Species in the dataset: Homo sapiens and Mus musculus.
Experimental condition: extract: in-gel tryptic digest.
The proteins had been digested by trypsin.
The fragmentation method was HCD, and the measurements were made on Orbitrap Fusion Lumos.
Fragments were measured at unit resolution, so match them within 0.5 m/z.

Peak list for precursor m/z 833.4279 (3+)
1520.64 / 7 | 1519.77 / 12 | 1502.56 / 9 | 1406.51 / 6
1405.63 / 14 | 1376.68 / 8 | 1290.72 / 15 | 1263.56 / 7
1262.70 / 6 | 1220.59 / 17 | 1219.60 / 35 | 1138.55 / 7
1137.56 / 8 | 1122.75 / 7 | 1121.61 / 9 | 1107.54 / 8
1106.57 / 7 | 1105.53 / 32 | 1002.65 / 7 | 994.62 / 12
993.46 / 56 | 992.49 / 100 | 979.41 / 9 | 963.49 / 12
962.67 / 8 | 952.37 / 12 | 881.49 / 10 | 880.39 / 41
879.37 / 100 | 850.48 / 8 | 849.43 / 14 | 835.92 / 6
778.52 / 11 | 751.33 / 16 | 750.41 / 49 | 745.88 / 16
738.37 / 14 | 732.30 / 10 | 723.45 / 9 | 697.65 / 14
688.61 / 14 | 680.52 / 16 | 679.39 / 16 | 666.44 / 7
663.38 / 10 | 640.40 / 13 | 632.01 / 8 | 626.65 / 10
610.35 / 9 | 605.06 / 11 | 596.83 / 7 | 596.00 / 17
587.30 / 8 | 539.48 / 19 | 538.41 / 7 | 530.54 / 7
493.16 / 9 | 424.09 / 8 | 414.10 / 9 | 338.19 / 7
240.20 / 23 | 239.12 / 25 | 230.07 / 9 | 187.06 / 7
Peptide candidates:
1. QKPGVGLDAINDANLLEAC[Nethylmaleimide]IYR (99%)
Modifications: N-ethylmaleimide on C19
Elemental formula: C109H176N30O35S
Theoretical neutral mass: 2497.2635 Da
Precursor error: -0.7 ppm
Intensity explained: 71%
Backbone bonds with an ion: 12 of 21
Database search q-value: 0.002
Protein match: Farnesyl pyrophosphate synthase (FDPS, P14324)
Residues: 186-207
Termini: one end was not made by the enzyme
Peak labels:
239.12: b2-H2O
338.19: y2
538.41: b11-H2O^2
596.00: b12-H2O^2
605.06: b12^2
610.35: y9^2
640.40: b13^2
663.38: b7-NH3
679.39: y4
680.52: b7
697.65: b14^2
732.30: y5-H2O
750.41: y5
751.33: y5 isotope
849.43: b9-NH3
850.48: b9-NH3 isotope
879.37: y6
880.39: y6 isotope
962.67: b10-NH3
979.41: b10
992.49: y7
993.46: y7 isotope
1105.53: y8
1106.57: y8 isotope
1121.61: y20^2
1219.60: y9
1220.59: y9 isotope
1262.70: b13-NH3
1290.72: y10
1376.68: b14-NH3
1405.63: y11
1406.51: y11 isotope
1519.77: y12
1520.64: y12 isotope